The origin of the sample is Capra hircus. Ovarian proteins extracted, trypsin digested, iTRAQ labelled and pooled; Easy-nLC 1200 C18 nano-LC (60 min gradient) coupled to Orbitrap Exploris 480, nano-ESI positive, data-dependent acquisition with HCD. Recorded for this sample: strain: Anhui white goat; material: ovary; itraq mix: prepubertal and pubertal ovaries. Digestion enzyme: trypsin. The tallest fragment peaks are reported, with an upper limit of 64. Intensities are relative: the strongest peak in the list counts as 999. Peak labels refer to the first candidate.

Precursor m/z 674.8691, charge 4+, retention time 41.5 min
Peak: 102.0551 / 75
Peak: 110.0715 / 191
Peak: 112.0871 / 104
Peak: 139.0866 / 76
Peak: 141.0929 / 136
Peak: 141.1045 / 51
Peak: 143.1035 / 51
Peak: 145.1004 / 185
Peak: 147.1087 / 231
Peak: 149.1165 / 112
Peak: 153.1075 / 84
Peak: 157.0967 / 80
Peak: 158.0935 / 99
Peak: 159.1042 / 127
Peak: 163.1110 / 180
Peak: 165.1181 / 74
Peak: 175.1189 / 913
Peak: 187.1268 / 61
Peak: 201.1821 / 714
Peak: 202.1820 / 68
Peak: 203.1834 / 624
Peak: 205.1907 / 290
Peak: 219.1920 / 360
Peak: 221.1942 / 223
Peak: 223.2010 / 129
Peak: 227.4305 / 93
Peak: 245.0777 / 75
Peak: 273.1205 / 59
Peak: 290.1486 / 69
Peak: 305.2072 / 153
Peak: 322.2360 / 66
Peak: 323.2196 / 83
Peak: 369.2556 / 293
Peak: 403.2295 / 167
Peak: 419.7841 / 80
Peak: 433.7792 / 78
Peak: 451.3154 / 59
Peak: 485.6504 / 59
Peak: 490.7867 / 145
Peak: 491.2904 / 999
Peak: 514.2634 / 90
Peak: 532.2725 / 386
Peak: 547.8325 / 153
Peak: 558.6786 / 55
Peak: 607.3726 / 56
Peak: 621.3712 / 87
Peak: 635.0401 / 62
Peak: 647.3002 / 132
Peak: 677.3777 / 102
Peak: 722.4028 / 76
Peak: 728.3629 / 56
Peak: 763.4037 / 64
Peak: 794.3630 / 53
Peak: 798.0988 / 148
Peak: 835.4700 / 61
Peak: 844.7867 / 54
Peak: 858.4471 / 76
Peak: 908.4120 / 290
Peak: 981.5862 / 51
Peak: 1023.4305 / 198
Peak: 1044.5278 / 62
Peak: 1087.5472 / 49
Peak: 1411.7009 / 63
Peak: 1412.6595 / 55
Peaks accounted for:
175.12 → y1
290.15 → y2
403.23 → y3
532.27 → y4
647.30 → y5
794.36 → y6
908.41 → y7
1023.43 → y8
728.36 → y9^2
858.45 → y11^2
369.26 → b1^2
433.78 → b2^2
981.59 → b3
491.29 → b3^2
547.83 → b4^2
621.37 → b5^2
558.68 → b6^3
635.04 → b8^3
722.40 → b10^3
158.09 → y1-NH3
273.12 → y2-NH3
514.26 → y4-H2O
245.08 → int ED
102.06 → imm E
112.09 → imm R-NH3
Best match: (+304.21)-K(+304.21)EDIFK(+304.21)DNFDELDR
How sure: very high
Theoretical neutral mass: 2695.4585 Da
Precursor mass error: -4.2 ppm
Matched intensity: 46%
Bonds covered: 13 of 13
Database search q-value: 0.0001
Species: Capra hircus